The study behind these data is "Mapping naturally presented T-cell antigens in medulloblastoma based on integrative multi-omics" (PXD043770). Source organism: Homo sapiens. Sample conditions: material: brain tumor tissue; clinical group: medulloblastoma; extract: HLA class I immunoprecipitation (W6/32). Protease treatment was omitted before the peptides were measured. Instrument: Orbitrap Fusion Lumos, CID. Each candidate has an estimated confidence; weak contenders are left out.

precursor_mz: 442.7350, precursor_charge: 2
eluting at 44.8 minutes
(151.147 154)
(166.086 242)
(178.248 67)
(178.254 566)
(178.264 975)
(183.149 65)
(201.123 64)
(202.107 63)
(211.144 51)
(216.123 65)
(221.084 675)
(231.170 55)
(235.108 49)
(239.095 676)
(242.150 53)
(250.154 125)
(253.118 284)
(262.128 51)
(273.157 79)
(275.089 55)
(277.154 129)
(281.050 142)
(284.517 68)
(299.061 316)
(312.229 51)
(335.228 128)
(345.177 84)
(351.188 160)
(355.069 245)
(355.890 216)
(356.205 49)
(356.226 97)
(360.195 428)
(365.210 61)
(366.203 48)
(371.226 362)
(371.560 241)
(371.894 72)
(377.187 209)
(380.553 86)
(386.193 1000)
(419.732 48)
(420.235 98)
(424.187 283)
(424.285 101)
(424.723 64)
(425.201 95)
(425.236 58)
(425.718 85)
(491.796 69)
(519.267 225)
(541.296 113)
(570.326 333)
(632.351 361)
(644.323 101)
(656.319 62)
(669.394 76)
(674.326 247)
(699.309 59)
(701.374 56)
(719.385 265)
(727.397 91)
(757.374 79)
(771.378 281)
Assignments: 166.086 [y1], 183.149 [a2], 211.144 [b2], 235.108 [y2-H2O], 253.118 [y2], 351.188 [b7-H2O++], 360.195 [b7++], 366.203 [y3], 377.187 [y7-H2O++], 386.193 [y7++], 519.267 [b5], 632.351 [b6], 656.319 [y6-H2O], 674.326 [y6], 701.374 [b7-H2O], 719.385 [b7], 771.378 [y7]
Putative peptide: LPNGHLSF
Conf.: firm, 99%
Molecular formula: C41H61N11O11; Intensity explained: 34%; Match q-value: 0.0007; Source protein: Nuclear factor 1 X-type (NFIX, Q14938); Residues: 205-212; Taxon: Homo sapiens; Residues whose order the peaks leave open: N3-H5